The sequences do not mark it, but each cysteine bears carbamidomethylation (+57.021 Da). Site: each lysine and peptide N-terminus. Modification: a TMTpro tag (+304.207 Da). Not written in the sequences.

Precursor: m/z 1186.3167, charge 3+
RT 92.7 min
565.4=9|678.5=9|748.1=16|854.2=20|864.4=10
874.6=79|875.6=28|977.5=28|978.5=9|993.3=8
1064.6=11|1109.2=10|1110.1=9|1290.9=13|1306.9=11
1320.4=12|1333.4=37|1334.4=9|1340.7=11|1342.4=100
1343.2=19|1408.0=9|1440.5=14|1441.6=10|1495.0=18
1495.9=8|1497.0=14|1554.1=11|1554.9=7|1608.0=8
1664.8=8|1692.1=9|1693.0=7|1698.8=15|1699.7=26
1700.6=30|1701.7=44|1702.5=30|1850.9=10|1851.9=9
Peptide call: TSQENISFETMYDVLSTKPVLNK
Estimated confidence: very high
Theoretical neutral mass: 3555.9316 Da
Bond coverage: 14 of 22
Taxon: Homo sapiens
Precursor neutral mass: 3555.928 Da
Order not fixed by the main ion series: T1-N5, F8-E9, T10-M11, Y12-D13, P19-V20
Matched peaks: 565.4 (y2); 678.5 (y3); 748.1 (y8²⁺); 854.2 (y10²⁺); 864.4 (b5); 874.6 (y5); 875.6 (y5 isotope); 977.5 (b6); 978.5 (b6 isotope); 993.3 (y12²⁺); 1064.6 (b7); 1109.2 (y14²⁺); 1290.9 (y17²⁺); 1306.9 (y6); 1333.4 (b18-H2O²⁺); 1340.7 (b9); 1342.4 (b18²⁺); 1408.0 (y7); 1440.5 (b20²⁺); 1495.0 (y8); 1495.9 (y8 isotope); 1497.0 (b21²⁺); 1554.1 (b22²⁺); 1608.0 (y9); 1850.9 (b13); 1851.9 (b13 isotope)

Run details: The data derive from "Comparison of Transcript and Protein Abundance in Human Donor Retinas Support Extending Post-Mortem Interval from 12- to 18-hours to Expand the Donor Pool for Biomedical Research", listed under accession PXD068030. The sample was taken from Homo sapiens. Experimental condition: material: retina (macular punch inferior to fovea); mixed in multiplex: post-mortem interval 12 h and 18 h, 7 donors; fraction: high pH fraction 33% acetonitrile. Protease used: trypsin. The spectra come from Orbitrap Eclipse, and fragmentation was by CID. MS2 resolution: low (0.5 m/z tolerance).